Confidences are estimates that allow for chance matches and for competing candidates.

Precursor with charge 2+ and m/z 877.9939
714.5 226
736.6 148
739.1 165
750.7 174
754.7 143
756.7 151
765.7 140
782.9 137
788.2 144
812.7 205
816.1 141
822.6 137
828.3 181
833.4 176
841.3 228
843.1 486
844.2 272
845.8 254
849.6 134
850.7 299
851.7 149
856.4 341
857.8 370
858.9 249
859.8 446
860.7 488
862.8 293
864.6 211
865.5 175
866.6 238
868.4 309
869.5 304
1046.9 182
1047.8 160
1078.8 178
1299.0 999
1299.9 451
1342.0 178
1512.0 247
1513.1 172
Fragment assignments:
y8: 812.7
y13: 1299.0
y13 M+1: 1299.9
b13: 1342.0
b15: 1512.0
b15 M+1: 1513.1
Match: VQTKPGFANGLLDGLPK - 0.90
PTMs: none
Share of listed intensity explained: 22%
Bond coverage: 4 of 16
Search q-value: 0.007
Residues the ladder does not order: V1-K4, P5-N9, G10-D13, G14-L15, P16-K17

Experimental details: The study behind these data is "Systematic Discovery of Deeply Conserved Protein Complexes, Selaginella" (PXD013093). Sampled organism(s): Selaginella moellendorffii. Sample conditions: run type: fraction series; material: green tissue; extract: native protein extract, size exclusion chromatography; fraction: SEC fraction 06. The protease here was trypsin. Spectra from Orbitrap Fusion Lumos. Low-resolution MS/MS; allow 0.5 m/z on fragment masses.